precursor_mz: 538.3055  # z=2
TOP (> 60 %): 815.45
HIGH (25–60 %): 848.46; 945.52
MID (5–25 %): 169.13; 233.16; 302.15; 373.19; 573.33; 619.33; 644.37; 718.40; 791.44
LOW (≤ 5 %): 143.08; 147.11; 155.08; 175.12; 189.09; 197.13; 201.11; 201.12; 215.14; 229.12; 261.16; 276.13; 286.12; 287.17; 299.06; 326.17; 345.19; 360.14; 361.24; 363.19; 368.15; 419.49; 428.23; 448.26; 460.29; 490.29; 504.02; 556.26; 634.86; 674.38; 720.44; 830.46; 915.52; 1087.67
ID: FLPVEETLK (very strong, 99%)
Mass error: +0.3 ppm | Explained intensity: 53% | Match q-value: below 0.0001 | Protein: RNA polymerase II-associated factor 1 homolog (PAF1, Q8N7H5) | Position in protein: 261-269 | Observed mass: 1074.596 Da | Order not fixed by the main ion series: F1-L2, T7-L8
Fragment annotation:
m/z 147.11: y1
m/z 361.24: y3
m/z 490.29: y4
m/z 619.33: y5
m/z 718.40: y6
m/z 815.45: y7
m/z 261.16: b2
m/z 233.16: a2
m/z 169.13: int. PV-28
m/z 197.13: int. PV
m/z 201.12: int. VE-28
m/z 215.14: int. TL
m/z 229.12: int. VE
m/z 326.17: int. PVE
m/z 360.14: int. EET
m/z 556.26: int. PVEET

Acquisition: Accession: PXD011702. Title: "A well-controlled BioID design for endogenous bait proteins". This sample is of Homo sapiens origin. The study develops a BioID proximity-labelling design for endogenous p53 in which a T2A-BirA* module is knocked into the TP53 locus and a base editor converts T2A cleavage into a p53-BirA* fusion, giving isogenic control and bait populations. Endogenous-design samples are compared with forced overexpression of p53-BirA* and parental controls by label-free quantification after doxorubicin treatment, in biological triplicate. Experimental condition: strain: HCT116; material: cells; treatment: doxorubicin and biotin; dose: doxorubicin 1 µM; biotin 50 µM; time: 24 h; medium: McCoy's 5A with dialyzed FBS; extract: streptavidin enrichment of biotinylated proteins. Protease for the digest: trypsin. Mass spectrometer used: Q Exactive. Note that fragments of known charge are reported as if singly charged.